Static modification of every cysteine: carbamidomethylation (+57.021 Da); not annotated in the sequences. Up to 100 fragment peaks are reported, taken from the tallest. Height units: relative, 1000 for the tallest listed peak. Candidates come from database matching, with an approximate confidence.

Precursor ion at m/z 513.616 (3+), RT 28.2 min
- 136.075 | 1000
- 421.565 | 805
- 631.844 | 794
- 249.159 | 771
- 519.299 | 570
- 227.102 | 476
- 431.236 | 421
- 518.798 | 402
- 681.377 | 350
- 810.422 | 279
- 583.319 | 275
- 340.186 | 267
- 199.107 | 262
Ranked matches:
1. YLPELLEHIQAGR	0.99
Molecular formula: C70H111N19O20
Theoretical neutral mass: 1537.8253 Da
Share of listed intensity explained: 91%
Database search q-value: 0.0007
Neutral mass: 1537.826 Da
Order not shown by the fragments: Y1-L2, H8-I9, Q10-R13
Peak labels: imm(Y) (136.075); int. PE-CO (199.107); int. PE (227.102); a2+ (249.159); int. LPE (340.186); y11+++ (421.565); y4+ (431.236); y9++ (518.798); y10++ (583.319); y11++ (631.844); y6+ (681.377); y7+ (810.422)

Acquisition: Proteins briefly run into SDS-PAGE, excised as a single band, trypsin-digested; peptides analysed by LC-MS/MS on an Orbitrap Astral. Recorded for this sample: material: biological traces on historical clothing; extract: SDS-PAGE single band, trypsin digest. Digestion protease: trypsin. Instrument used: Orbitrap Astral.